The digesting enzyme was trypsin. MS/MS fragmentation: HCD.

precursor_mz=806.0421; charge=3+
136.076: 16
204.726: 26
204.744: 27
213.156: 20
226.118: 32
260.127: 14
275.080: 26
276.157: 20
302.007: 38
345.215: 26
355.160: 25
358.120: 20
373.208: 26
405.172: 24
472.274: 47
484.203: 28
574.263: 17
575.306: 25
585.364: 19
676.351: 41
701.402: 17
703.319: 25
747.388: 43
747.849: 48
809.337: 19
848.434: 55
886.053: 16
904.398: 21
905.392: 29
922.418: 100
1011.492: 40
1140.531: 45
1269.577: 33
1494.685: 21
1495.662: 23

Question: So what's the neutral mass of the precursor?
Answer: 2415.104 Da. Working: subtract the proton mass 1.00728 from the m/z, then multiply by 3.

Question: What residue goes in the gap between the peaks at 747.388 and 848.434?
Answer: Subtraction gives 101.046, which matches the residue mass of threonine (T) (101.048).

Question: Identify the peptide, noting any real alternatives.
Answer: C[Carbamidomethyl]NTAPHQIPQEEYTATGLEEK
How sure: 99%

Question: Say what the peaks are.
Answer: y2 at 276.157; y5 at 575.306; y6 at 676.351; y7 at 747.388; y8 at 848.434; y9 at 1011.492; y10 at 1140.531; y11 at 1269.577; y13 at 1494.685; y13²⁺ at 747.849; b2 at 275.080; b7 at 809.337; b7²⁺ at 405.172; b8 at 922.418; b10²⁺ at 574.263; b12²⁺ at 703.319; b3-H2O at 358.120; b8-H2O at 904.398; b8-NH3 at 905.392; internal PQ at 226.118; internal PQE at 355.160; internal PQEE at 484.203; imm Y at 136.076

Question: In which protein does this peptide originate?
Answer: Titin (TTN, Q8WZ42), residues 20166 to 20186.

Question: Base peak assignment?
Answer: What appears at m/z 922.418 is b8, namely the first 8 residues (CNTAPHQI), charge 1+.